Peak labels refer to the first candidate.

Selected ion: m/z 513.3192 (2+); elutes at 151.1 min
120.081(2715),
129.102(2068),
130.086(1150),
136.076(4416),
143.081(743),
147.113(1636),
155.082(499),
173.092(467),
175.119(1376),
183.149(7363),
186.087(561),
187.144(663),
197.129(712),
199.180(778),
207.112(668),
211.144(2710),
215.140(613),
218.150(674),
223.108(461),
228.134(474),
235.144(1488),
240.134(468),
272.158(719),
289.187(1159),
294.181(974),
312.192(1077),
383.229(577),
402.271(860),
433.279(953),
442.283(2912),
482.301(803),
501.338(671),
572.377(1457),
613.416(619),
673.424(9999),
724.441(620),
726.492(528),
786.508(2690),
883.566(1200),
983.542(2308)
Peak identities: y7 = 673.424; int(PI-CO) = 183.149; y9^2 = 442.283; int(PI) = 211.144; y8 = 786.508; y1-H2O = 129.102; y1 = 147.113; y6 = 572.377; y9 = 883.566; y3 = 289.187; y1-NH3 = 130.086; int(PIT) = 312.192; int(PIT-H2O) = 294.181; y9-H2O^2 = 433.279; y4 = 402.271; b1 = 143.081; y3-NH3 = 272.158; int(IT-H2O) = 197.129; y2 = 218.150; y5 = 501.338; int(IT-CO) = 187.144; int(IT) = 215.140; int(PITA) = 383.229; int(TA-H2O) = 155.082; b2 = 240.134; int(TA) = 173.092
Peptide matches: {"[Carbamyl]-VPITAVIAAK": "almost certain"}
Elemental formula: C47H84N12O13
Bonds covered: 9 of 9
Protein match: Tripeptidyl-peptidase 2 (TPP2, P29144)
Location: 629-638
Neutral mass: 1024.624 Da

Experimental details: Taxon: Homo sapiens. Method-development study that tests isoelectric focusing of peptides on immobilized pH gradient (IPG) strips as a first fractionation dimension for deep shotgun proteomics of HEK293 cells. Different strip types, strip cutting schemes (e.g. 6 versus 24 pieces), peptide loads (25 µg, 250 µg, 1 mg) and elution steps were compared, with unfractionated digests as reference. Cleaved with trypsin. The data were collected using HCD fragmentation.